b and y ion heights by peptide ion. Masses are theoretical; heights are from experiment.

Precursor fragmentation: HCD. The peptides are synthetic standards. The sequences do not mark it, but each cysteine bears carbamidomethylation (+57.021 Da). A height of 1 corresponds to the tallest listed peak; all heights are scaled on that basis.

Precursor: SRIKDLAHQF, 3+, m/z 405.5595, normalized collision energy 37
'166.086','0.77' <y(1)>
'244.140','1.00' <b(2)>
'294.145','0.10' <y(2)>
'300.677','0.30' <b(5) 2+>
'357.219','0.31' <b(6) 2+>
'357.224','0.31' <b(3)>
'431.204','0.16' <y(3)>
'461.267','0.27' <b(8) 2+>
'485.319','0.31' <b(4)>
'502.241','0.10' <y(4)>
'600.346','0.63' <b(5)>
'713.430','0.12' <b(6)>
'784.468','0.26' <b(7)>

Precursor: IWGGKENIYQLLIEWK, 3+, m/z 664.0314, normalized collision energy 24
'147.113','0.03' <y(1)>
'300.171','0.25' <b(2)>
'333.192','0.07' <y(2)>
'449.743','0.03' <b(8) 2+>
'462.235','0.08' <y(3)>
'575.319','0.14' <y(4)>
'595.304','0.16' <b(10) 2+>
'651.846','0.08' <b(11) 2+>
'688.403','0.13' <y(5)>
'785.394','0.03' <b(7)>
'801.487','0.21' <y(6)>
'845.962','1.00' <y(14) 2+>
'898.478','0.13' <b(8)>
'929.545','0.18' <y(7)>
'939.001','0.44' <y(15) 2+>
'1092.609','0.05' <y(8)>

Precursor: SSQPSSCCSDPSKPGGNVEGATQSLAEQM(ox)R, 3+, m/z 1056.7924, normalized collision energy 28
'175.071','0.37' <b(2)>
'175.119','0.10' <y(1)>
'303.130','0.12' <b(3)>
'322.154','0.09' <y(2)>
'400.183','0.05' <b(4)>
'450.213','0.22' <y(3)>
'487.215','0.09' <b(5)>
'574.247','0.07' <b(6)>
'579.255','0.20' <y(4)>
'650.293','0.40' <y(5)>
'734.277','0.07' <b(7)>
'763.377','0.21' <y(6)>
'850.409','0.42' <y(7)>
'880.915','0.76' <y(17) 2+>
'944.963','0.13' <y(18) 2+>
'978.467','0.21' <y(8)>
'1037.005','1.00' <y(20) 2+>
'1079.515','0.28' <y(9)>
'1094.519','0.08' <y(21) 2+>
'1096.367','0.19' <b(10)>
'1138.035','0.14' <y(22) 2+>
'1150.552','0.10' <y(10)>
'1207.574','0.41' <y(11)>
'1218.050','0.21' <y(23) 2+>
'1298.065','0.10' <y(24) 2+>
'1336.616','0.25' <y(12)>
'1341.581','0.08' <y(25) 2+>
'1408.547','0.08' <b(13)>
'1433.624','0.25' <y(27) 2+>
'1760.823','0.10' <y(17)>

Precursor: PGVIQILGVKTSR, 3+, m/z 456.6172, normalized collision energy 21
'155.081','0.16' <b(2)>
'175.119','0.04' <y(1)>
'254.150','0.15' <b(3)>
'295.685','0.01' <y(5) 2+>
'324.195','0.09' <y(6) 2+>
'363.199','0.08' <y(3)>
'367.234','0.04' <b(4)>
'380.737','0.07' <y(7) 2+>
'437.279','0.06' <y(8) 2+>
'491.294','0.12' <y(4)>
'495.293','0.08' <b(5)>
'501.309','0.22' <y(9) 2+>
'557.851','0.57' <y(10) 2+>
'607.385','0.37' <y(11) 2+>
'608.377','0.23' <b(6)>
'635.896','1.00' <y(12) 2+>
'647.383','0.22' <y(6)>
'760.468','0.08' <y(7)>
'778.482','0.05' <b(8)>

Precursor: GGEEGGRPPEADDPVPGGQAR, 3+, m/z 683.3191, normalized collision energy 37
'115.050','0.06' <b(2)>
'175.119','0.15' <y(1)>
'244.093','0.12' <b(3)>
'293.159','0.22' <y(6) 2+>
'431.236','0.05' <y(4)>
'488.258','0.17' <y(5)>
'585.310','1.00' <y(6)>
'643.279','0.08' <b(7)>
'682.789','0.06' <b(14) 2+>
'684.379','0.08' <y(7)>
'781.432','0.32' <y(8)>
'838.411','0.09' <y(17) 2+>
'902.932','0.04' <y(18) 2+>
'966.428','0.05' <b(10)>
'1152.492','0.07' <b(12)>
'1267.519','0.23' <b(13)>

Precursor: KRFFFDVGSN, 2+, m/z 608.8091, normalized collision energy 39
'133.061','0.87' <y(1)>
'220.093','0.28' <y(2)>
'277.114','0.07' <y(3)>
'285.203','0.07' <b(2)>
'363.708','0.02' <b(5) 2+>
'376.183','0.02' <y(4)>
'421.221','0.23' <b(6) 2+>
'432.272','0.02' <b(3)>
'470.756','0.02' <b(7) 2+>
'499.266','0.01' <b(8) 2+>
'542.782','0.01' <b(9) 2+>
'579.340','0.07' <b(4)>
'726.409','0.10' <b(5)>
'841.436','1.00' <b(6)>
'940.504','0.08' <b(7)>
'997.525','0.16' <b(8)>
'1084.557','0.02' <b(9)>

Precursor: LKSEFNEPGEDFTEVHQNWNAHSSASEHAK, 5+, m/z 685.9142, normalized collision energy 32
'147.113','0.40' <y(1)>
'218.150','0.33' <y(2)>
'242.186','0.23' <b(2)>
'355.209','0.29' <y(3)>
'424.711','0.11' <b(7) 2+>
'458.261','0.14' <b(4)>
'477.225','0.32' <y(9) 2+>
'568.593','0.14' <y(15) 3+>
'569.765','0.11' <y(11) 2+>
'571.283','0.13' <y(5)>
'601.615','0.15' <y(16) 3+>
'605.329','0.13' <b(5)>
'642.321','0.21' <y(6)>
'662.805','0.09' <y(12) 2+>
'678.312','0.49' <y(18) 3+>
'697.317','0.05' <b(12) 2+>
'719.372','0.39' <b(6)>
'719.827','0.13' <y(13) 2+>
'727.335','0.32' <y(19) 3+>
'729.353','0.35' <y(7)>
'763.347','0.12' <b(19) 3+>
'765.677','0.39' <y(20) 3+>
'783.856','0.24' <y(14) 2+>
'808.691','0.17' <y(21) 3+>
'816.385','0.79' <y(8)>
'827.699','0.46' <y(22) 3+>
'848.415','0.50' <b(7)>
'852.385','0.85' <y(15) 2+>
'860.050','1.00' <y(23) 3+>
'901.919','0.22' <y(16) 2+>
'953.444','0.33' <y(9)>
'966.441','0.15' <y(17) 2+>
'1002.489','0.06' <b(9)>
'1016.965','0.23' <y(18) 2+>
'1024.481','0.12' <y(10)>
'1090.499','0.13' <y(19) 2+>
'1138.524','0.13' <y(11)>
'1148.012','0.10' <y(20) 2+>
'1241.044','0.08' <y(22) 2+>
'1324.603','0.08' <y(12)>

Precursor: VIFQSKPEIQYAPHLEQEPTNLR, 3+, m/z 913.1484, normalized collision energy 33
'175.119','0.33' <y(1)>
'213.160','0.63' <b(2)>
'360.228','0.10' <b(3)>
'488.287','0.19' <b(4)>
'575.319','0.14' <b(5)>
'600.346','0.60' <y(5)>
'618.820','0.28' <y(10) 2+>
'667.347','0.47' <y(11) 2+>
'819.936','0.12' <b(14) 2+>
'857.448','0.38' <y(7)>
'904.968','0.14' <y(15) 2+>
'986.490','0.64' <y(8)>
'1018.016','0.64' <y(17) 2+>
'1099.574','0.43' <y(9)>
'1125.579','0.28' <y(19) 2+>
'1236.633','0.17' <y(10)>
'1333.686','1.00' <y(11)>
'1404.723','0.23' <y(12)>
'1567.786','0.17' <y(13)>

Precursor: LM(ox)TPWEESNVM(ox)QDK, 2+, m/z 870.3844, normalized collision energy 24
'147.113','0.05' <y(1)>
'261.127','0.84' <b(2)>
'262.140','0.07' <y(2)>
'362.174','0.96' <b(3)>
'390.198','0.09' <y(3)>
'459.227','0.02' <b(4)>
'537.234','0.24' <y(4)>
'636.302','0.07' <y(5)>
'641.274','0.04' <y(10) 2+>
'645.307','0.05' <b(5)>
'689.801','0.80' <y(11) 2+>
'740.325','1.00' <y(12) 2+>
'750.345','0.09' <y(6)>
'774.349','0.06' <b(6)>
'813.842','0.06' <y(13) 2+>
'837.377','0.25' <y(7)>
'903.392','0.05' <b(7)>
'966.420','0.26' <y(8)>
'990.424','0.02' <b(8)>
'1095.462','0.19' <y(9)>
'1104.467','0.02' <b(9)>
'1203.535','0.05' <b(10)>
'1281.542','0.10' <y(10)>
'1350.570','0.02' <b(11)>
'1378.594','0.96' <y(11)>
'1478.629','0.01' <b(12)>
'1479.642','0.39' <y(12)>
'1593.656','0.02' <b(13)>
'1626.677','0.01' <y(13)>

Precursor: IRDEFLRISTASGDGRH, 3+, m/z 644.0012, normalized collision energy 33
'156.077','1.00' <y(1)>
'270.192','0.04' <b(2)>
'314.644','0.02' <y(6) 2+>
'369.199','0.35' <y(3)>
'385.219','0.09' <b(3)>
'465.761','0.12' <b(7) 2+>
'514.262','0.08' <b(4)>
'541.248','0.02' <y(5)>
'628.280','0.07' <y(6)>
'635.337','0.07' <y(12) 2+>
'651.862','0.03' <b(11) 2+>
'661.330','0.08' <b(5)>
'699.317','0.05' <y(7)>
'708.871','0.06' <y(13) 2+>
'773.392','0.06' <y(14) 2+>
'774.414','0.03' <b(6)>
'781.402','0.81' <b(14) 2+>
'800.365','0.04' <y(8)>
'809.913','0.06' <b(15) 2+>
'830.906','0.11' <y(15) 2+>
'887.397','0.05' <y(9)>
'1000.481','0.04' <y(10)>

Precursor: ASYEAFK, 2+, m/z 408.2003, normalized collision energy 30
'147.113','0.37' <y(1)>
'159.076','0.48' <b(2)>
'294.181','0.63' <y(2)>
'322.140','0.01' <b(3)>
'329.166','0.10' <y(5) 2+>
'365.218','0.73' <y(3)>
'372.682','0.01' <y(6) 2+>
'451.182','0.16' <b(4)>
'494.261','0.67' <y(4)>
'657.324','1.00' <y(5)>
'744.356','0.87' <y(6)>